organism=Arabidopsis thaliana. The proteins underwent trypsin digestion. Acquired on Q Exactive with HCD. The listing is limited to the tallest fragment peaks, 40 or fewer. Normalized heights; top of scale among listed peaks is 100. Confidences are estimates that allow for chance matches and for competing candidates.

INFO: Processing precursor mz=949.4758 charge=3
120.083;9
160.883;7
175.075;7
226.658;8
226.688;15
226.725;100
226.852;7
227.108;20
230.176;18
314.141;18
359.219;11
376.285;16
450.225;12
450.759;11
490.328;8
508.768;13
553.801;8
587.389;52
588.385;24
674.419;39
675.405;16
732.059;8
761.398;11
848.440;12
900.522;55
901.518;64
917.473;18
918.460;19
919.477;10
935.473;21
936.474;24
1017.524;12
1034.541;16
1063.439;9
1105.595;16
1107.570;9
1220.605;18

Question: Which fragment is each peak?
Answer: y1 +K(+229.16) at 376.285 | y2 +N at 490.328 | y3 +P at 587.389 | y4 +S at 674.419 | y6 +PE at 900.522 | y6^2+ at 450.759 | b1 +(+229.16)-E at 359.219 | b5 at 761.398 | b6 +S at 848.440 | b7 +S at 935.473 | b8 +V at 1034.541 | b9 +A at 1105.595 | b10 +D at 1220.605 | b7-18 at 917.473 | int(SS) at 175.075 | int(PE) at 227.108 | int(PES) at 314.141 | immonium F at 120.083 | cleaved tag at 230.176 | y3 isotope at 588.385 | b7 isotope at 936.474

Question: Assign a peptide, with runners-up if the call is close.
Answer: (+229.16)-EVESSSSVADSSSSSSGFPESPNK(+229.16)
ID confidence: very high

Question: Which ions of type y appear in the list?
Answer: y1, y2, y3, y4 and y6.

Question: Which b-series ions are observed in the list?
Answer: b1, b5, b6, b7, b8, b9 and b10.

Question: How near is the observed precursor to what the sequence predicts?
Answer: The mass error is +19.3 ppm, as the calculated m/z is 949.4575.